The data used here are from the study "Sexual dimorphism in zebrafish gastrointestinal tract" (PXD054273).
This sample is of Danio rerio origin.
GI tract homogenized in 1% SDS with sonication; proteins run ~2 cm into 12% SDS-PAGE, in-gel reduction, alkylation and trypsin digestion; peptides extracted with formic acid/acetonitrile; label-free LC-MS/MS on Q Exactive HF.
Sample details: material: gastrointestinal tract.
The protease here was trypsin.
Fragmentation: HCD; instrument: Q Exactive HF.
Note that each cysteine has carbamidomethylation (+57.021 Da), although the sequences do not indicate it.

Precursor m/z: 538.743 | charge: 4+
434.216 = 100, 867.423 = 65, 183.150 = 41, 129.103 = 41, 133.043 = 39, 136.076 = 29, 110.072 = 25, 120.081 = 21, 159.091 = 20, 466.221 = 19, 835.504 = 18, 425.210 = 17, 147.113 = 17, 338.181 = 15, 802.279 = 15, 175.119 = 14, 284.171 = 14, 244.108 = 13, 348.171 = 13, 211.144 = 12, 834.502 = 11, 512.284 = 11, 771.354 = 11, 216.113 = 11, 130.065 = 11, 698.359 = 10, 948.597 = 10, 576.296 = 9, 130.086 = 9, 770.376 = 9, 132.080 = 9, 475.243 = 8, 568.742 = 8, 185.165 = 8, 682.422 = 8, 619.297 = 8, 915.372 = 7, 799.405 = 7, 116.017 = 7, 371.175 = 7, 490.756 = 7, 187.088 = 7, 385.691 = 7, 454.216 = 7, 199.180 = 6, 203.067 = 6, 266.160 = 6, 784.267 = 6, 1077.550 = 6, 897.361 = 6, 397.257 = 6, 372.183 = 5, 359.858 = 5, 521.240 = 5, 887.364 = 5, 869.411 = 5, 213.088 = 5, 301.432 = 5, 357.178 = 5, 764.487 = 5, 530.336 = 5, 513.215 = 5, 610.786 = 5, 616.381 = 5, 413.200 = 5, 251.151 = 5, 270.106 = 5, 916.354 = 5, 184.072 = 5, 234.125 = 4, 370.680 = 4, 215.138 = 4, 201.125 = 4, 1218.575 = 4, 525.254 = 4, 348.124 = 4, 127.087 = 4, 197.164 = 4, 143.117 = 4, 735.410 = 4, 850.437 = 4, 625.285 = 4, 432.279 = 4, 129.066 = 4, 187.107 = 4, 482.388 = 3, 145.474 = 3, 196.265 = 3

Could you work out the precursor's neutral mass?
2150.943 Da, from (m/z − 1.00728) × 4.

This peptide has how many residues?
Peptide length = 18 residues.

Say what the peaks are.
  175.119 y1 +R
  338.181 y2 +Y
  475.243 y3 +H
  576.296 y4 +T
  357.178 y5++ +H
  770.376 y6 +G
  385.691 y6++
  867.423 y7 +P
  434.216 y7++
  490.756 y8++ +L
  1077.550 y9 +P
  359.858 y9+++
  619.297 y10++ +C
  413.200 y10+++
  244.108 b2 +GW
  513.215 b5 +GPD
  802.279 b7 +CE
  915.372 b8 +L
  348.171 y5-H2O++
  425.210 y7-H2O++
  610.786 y10-NH3++
  784.267 b7-H2O
  897.361 b8-H2O
  216.113 a2
  183.150 internal PL-CO
  211.144 internal PL
  213.088 internal PD
  270.106 internal GPD
  371.175 internal LCP
  110.072 immonium H
  133.043 immonium C(cam)
  136.076 immonium Y
  159.091 immonium W

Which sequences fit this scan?
GWGPDCELCPLPGHTHYR - confident, 99%

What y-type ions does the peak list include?
y1, y2, y3, y4, y5, y6, y7, y8, y9 and y10.

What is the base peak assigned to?
The ion observed at m/z 434.216 is y7++. It represents the last 7 residues (PGHTHYR), charge 2+.